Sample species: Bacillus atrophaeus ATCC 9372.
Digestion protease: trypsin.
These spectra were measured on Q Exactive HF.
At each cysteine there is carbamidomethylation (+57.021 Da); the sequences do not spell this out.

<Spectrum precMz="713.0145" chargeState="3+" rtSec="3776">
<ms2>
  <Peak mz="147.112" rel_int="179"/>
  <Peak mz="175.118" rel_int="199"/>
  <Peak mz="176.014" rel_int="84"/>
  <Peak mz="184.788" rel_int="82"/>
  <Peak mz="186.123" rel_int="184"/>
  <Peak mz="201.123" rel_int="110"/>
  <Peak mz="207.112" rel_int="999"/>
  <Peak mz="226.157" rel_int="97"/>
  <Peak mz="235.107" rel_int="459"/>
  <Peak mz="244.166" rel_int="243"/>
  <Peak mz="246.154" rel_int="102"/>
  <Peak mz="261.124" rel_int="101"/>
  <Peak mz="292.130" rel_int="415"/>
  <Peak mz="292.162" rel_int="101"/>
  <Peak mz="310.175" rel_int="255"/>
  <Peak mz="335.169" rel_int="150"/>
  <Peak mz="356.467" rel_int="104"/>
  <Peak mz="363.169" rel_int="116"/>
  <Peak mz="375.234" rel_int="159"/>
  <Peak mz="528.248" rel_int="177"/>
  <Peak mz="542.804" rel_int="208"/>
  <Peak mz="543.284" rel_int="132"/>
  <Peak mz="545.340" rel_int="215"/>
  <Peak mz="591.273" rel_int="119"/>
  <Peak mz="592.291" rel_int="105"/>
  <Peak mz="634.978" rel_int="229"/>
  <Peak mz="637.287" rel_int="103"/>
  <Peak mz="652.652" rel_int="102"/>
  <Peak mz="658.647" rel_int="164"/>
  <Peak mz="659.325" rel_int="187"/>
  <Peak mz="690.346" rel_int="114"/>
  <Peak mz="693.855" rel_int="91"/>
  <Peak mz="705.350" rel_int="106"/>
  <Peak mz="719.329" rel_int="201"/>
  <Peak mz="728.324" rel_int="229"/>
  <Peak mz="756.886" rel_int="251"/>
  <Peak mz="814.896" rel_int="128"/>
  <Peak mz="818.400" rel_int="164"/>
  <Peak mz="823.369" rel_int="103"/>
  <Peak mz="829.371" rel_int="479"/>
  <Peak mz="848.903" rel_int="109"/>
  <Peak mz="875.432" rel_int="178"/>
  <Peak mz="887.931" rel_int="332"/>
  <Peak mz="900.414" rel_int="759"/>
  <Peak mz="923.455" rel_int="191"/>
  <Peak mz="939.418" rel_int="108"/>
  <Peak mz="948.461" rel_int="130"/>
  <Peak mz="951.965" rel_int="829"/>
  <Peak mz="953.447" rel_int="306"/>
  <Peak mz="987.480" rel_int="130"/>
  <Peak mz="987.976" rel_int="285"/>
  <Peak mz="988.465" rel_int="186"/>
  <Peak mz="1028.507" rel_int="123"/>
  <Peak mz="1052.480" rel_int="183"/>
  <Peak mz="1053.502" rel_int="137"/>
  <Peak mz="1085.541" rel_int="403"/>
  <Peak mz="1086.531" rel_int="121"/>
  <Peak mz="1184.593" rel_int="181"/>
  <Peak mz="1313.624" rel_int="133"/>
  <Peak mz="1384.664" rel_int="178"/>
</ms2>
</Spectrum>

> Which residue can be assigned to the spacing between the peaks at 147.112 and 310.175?
The match is tyrosine (Y): gap 163.063, residue mass 163.063.

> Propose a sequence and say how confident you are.
YAGAFDKAEVGKATAESMYK
Confidence: high, 99%
Other candidates: none found

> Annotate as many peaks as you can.
147.112 [y1]; 186.123 [int(GK)]; 207.112 [a2]; 235.107 [b2]; 292.130 [b3]; 310.175 [y2]; 335.169 [a4]; 363.169 [b4]; 528.248 [y4]; 634.978 [y18^3]; 705.350 [b14^2]; 728.324 [y6]; 756.886 [y14^2]; 829.371 [y7]; 848.903 [b17^2]; 887.931 [y16^2]; 900.414 [y8]; 923.455 [y17^2]; 951.965 [y18^2]; 953.447 [b9]; 987.480 [y19^2]; 987.976 [y19^2 13C]; 1028.507 [y9]; 1085.541 [y10]; 1184.593 [y11]; 1313.624 [y12]; 1384.664 [y13]